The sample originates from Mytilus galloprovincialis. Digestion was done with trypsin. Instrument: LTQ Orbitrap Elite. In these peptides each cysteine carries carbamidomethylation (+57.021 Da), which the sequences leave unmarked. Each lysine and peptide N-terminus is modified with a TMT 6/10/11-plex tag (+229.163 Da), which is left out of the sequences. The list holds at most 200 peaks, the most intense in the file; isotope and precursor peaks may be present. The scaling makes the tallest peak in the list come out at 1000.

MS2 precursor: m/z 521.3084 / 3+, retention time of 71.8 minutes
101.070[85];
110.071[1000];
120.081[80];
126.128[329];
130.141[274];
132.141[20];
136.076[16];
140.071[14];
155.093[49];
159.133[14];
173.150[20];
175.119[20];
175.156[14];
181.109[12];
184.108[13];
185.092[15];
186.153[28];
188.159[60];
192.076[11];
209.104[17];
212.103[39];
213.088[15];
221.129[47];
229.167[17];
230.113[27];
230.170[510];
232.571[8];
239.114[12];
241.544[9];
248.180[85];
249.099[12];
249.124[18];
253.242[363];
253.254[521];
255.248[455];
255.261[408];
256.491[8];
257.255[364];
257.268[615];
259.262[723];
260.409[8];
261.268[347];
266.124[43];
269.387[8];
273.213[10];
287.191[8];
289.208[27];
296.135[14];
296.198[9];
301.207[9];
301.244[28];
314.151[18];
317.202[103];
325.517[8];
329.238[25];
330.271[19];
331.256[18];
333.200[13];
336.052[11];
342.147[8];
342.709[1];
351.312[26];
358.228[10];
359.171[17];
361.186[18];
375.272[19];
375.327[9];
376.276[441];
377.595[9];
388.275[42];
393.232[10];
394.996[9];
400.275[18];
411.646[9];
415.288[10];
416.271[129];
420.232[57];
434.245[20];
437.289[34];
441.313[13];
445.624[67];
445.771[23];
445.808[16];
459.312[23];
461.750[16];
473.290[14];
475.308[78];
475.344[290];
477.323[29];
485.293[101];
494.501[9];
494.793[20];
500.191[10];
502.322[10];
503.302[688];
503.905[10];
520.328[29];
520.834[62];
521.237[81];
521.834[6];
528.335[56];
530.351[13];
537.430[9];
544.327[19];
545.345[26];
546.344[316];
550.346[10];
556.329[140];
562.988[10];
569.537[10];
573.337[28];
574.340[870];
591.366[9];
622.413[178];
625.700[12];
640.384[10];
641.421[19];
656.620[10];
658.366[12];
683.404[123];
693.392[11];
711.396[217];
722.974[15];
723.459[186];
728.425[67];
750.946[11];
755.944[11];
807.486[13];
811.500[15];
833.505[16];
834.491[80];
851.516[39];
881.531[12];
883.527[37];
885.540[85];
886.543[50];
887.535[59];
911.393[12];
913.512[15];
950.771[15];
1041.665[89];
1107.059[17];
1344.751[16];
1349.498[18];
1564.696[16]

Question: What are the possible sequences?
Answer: SVSAHQTFVK
Certainty: 99%
Other candidates: none in contention

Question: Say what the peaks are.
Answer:
110.07  immonium H
574.34  b(4)
503.30  b(3)
230.17  cleaved tag
376.28  y(1)
126.13  reporter ion
546.34  a(4)
475.34  y(2)
130.14  reporter ion
711.40  b(5)
723.46  y(4)
622.41  y(3)
556.33  b(4)-H2O
416.27  b(2)
683.40  a(5)
317.20  b(1)
485.29  b(3)-H2O
101.07  immonium Q
120.08  immonium F
834.49  y(5)-NH3
475.31  a(3)
420.23  b(6)²⁺
221.13  int TF-CO
266.12  int HQ
388.28  a(2)
851.52  y(5)
212.10  int QT-H2O
289.21  a(1)
230.11  int QT
494.79  y(6)²⁺
249.12  int TF
209.10  int AH
833.51  y(5)-H2O
461.75  b(7)-H2O²⁺
296.14  int SAH
181.11  int AH-CO
693.39  b(5)-H2O

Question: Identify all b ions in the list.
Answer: b1, b2, b3, b4, b5 and b6.